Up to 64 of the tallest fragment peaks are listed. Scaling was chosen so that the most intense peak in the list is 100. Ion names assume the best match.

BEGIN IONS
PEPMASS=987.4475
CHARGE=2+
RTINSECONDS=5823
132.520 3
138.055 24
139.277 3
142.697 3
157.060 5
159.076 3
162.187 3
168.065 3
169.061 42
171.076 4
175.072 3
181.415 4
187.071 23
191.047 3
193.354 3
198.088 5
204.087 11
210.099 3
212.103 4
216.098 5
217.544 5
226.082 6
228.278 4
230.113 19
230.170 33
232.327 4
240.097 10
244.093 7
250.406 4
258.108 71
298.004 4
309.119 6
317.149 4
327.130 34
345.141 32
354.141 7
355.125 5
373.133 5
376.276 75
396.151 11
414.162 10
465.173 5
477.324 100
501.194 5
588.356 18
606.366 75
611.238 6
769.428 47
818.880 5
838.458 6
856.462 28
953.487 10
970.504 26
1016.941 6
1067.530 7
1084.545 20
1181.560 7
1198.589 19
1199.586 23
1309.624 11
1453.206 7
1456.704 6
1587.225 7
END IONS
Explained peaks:
internal-SS-H2O: 157.060
a2: 159.076
b2-H2O: 169.061
internal-SS: 175.072
b2: 187.071
internal-GAS-H2O: 198.088
internal-GAS: 216.098
a3: 230.113
whole tag: 230.170
b3-H2O: 240.097
b3: 258.108
b4-H2O: 327.130
b4: 345.141
y1: 376.276
b5-H2O: 414.162
y2: 477.324
b6-H2O: 501.194
y3-H2O: 588.356
y3: 606.366
y4: 769.428
y5-H2O: 838.458
y5: 856.462
y6: 970.504
y7: 1084.545
y8-NH3: 1181.560
y8: 1198.589
y8 13C: 1199.586
y9-NH3: 1309.624
Potential peptides:
* (+42.01)-SGASSSEQNNNSYETK(+229.16) - firm
Calculated mass: 1972.8813 Da | Error: -0.4 ppm | Bonds covered: 11 of 15

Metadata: Source organism: Homo sapiens. Proteins were subjected to digestion with trypsin. Setup: Q Exactive, HCD.